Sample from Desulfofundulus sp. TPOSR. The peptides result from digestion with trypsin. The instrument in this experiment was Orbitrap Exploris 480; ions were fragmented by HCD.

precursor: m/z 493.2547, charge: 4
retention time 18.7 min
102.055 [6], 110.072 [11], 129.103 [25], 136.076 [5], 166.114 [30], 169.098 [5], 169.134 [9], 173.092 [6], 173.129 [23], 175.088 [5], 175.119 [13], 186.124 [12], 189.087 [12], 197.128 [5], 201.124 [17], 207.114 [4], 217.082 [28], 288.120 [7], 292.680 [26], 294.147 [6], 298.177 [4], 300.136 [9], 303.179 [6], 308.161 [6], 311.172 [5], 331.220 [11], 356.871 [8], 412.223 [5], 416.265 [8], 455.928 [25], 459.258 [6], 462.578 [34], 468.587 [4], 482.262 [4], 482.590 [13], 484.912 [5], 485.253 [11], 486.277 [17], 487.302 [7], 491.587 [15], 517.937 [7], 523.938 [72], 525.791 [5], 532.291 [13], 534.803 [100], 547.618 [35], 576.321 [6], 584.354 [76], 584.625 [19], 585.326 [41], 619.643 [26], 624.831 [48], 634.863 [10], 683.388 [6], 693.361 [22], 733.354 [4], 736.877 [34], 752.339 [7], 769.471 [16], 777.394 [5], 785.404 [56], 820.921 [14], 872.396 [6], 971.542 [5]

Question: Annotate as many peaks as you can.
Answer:
mz,ion
175.119,y_1 +R
331.220,y_2 +R
166.114,y_2 2+
532.291,y_8 2+
624.831,y_10 2+ +GQ
693.361,y_11 2+ +H
462.578,y_11 3+
736.877,y_12 2+ +S
491.587,y_12 3+
785.404,y_13 2+ +P
523.938,y_13 3+
820.921,y_14 2+ +A
547.618,y_14 3+
619.643,y_16 3+ +SE
201.124,b_2 +LS
173.129,a_2
169.098,internal-AP
189.087,internal-SE-CO
217.082,internal-SE
288.120,internal-SEA
102.055,E immonium
110.072,H immonium
136.076,Y immonium

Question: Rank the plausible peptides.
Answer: LSEAPSHGQPIMIYDRR - 99%

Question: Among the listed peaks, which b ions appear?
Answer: b2.

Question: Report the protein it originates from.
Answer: Sporulation initiation inhibitor protein Soj (SAMN02745219_00800, A0A1M6D308, Desulfofundulus thermosubterraneus), residues 219 to 235.